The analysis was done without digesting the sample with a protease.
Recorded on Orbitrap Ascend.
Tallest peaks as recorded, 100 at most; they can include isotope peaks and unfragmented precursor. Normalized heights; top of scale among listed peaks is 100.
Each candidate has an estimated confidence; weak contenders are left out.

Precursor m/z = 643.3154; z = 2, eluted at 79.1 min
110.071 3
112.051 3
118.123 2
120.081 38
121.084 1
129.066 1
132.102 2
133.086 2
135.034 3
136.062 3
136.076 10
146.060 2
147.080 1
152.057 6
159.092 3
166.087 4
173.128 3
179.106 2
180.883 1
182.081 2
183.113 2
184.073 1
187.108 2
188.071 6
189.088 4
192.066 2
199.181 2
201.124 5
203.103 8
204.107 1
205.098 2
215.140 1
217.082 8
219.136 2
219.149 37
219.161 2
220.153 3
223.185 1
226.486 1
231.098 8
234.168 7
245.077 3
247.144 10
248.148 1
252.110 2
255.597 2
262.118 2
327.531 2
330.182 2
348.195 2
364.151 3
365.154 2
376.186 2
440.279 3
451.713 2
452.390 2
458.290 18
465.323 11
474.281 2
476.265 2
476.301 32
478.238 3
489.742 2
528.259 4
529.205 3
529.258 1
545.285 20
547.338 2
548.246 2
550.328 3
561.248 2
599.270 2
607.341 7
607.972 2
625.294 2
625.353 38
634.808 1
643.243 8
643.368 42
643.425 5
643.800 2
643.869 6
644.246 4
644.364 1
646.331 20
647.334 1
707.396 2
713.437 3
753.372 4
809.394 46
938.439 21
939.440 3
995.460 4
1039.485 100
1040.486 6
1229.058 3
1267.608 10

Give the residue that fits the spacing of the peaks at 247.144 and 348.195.
Between the peaks lies a gap of 101.051, matching threonine (T), for which the residue mass is 101.048.

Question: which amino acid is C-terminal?
W = tryptophan.

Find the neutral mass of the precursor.
It comes to 1284.616 Da, via (m/z − 1.00728) × 2.

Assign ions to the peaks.
y1+ +W (205.098) | y4+ +PRS (545.285) | y5+ +T (646.331) | y6+ +Y (809.394) | y7+ +E (938.439) | y8+ +T (1039.485) | b2+ +FV (247.144) | b3+ +T (348.195) | y4-NH3+ (528.259) | b3-H2O+ (330.182) | a2+ (219.149) | p-NH3++ (634.808) | VT-CO internal (173.128) | VT-H2O internal (183.113) | VT internal (201.124) | TE-CO internal (203.103) | TE internal (231.098) | immonium F (120.081) | immonium Y (136.076) | immonium W (159.092) | immonium F iso1 (121.084) | TE-CO internal iso1 (204.107) | a2+ iso1 (220.153) | b2+ iso1 (248.148) | y4-NH3+ iso1 (529.258) | y5+ iso1 (647.334) | y7+ iso1 (939.440) | y8+ iso1 (1040.486)

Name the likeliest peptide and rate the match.
FVTEYTPRSW
Estimated probability: 99%

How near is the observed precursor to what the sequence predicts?
The theoretical value, m/z 643.3142, yields a relative error of +1.8 ppm.

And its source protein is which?
Sphingomyelin synthase-related protein 1 (SAMD8, Q96LT4), residues 311 to 320.

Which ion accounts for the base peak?
That peak, m/z 1039.485, is y8+: the last 8 residues (TEYTPRSW), charge 1+.